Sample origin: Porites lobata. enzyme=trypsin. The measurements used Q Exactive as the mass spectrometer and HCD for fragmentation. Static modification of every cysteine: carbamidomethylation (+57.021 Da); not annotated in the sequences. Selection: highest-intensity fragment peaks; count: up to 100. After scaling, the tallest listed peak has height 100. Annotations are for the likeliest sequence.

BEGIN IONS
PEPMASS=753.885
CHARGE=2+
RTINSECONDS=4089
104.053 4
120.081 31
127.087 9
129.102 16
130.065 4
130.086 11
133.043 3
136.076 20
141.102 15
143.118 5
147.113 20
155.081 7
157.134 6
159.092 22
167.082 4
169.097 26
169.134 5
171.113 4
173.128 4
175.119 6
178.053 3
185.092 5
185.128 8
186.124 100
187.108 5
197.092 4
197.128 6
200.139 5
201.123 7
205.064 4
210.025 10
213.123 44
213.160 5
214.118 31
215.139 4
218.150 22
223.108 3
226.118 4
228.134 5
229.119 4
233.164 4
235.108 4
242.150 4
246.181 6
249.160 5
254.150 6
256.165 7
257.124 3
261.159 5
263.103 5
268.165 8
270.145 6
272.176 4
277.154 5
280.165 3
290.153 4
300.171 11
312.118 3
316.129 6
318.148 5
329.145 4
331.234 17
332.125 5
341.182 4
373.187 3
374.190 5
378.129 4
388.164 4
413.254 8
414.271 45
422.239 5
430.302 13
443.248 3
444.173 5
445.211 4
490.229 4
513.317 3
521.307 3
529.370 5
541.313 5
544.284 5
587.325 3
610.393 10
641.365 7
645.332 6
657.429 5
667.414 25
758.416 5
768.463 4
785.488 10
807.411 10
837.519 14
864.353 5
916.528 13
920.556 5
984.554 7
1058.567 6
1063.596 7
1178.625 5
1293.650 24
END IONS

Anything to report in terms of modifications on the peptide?
No, nothing to report.

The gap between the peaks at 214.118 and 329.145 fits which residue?
A difference of 115.027 is observed; it matches aspartate (D), residue mass 115.027.

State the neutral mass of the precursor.
First m/z − 1.00728, then × 2: 1505.755 Da.

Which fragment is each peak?
- y1 +K, 147.113
- y2 +A, 218.150
- y3 +I, 331.234
- y4 +V, 430.302
- y5 +V, 529.370
- y6 +Q, 657.429
- y7 +Q, 785.488
- y8 +M, 916.528
- y9 +F, 1063.596
- y10 +D, 1178.625
- y11 +D, 1293.650
- b2 +NV, 214.118
- b3 +D, 329.145
- b4 +D, 444.173
- y1-H2O, 129.102
- y1-NH3, 130.086
- y2-H2O, 200.139
- y2-NH3, 201.123
- y7-NH3, 768.463
- b2-NH3, 197.092
- b3-NH3, 312.118
- a2, 186.124
- internal-DDF, 378.129
- internal-MQQ, 388.164
- immonium M, 104.053
- immonium F, 120.081

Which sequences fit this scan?
NVDDFMQQVVIAK
Reliability: 99%
Alternative assignments: nothing close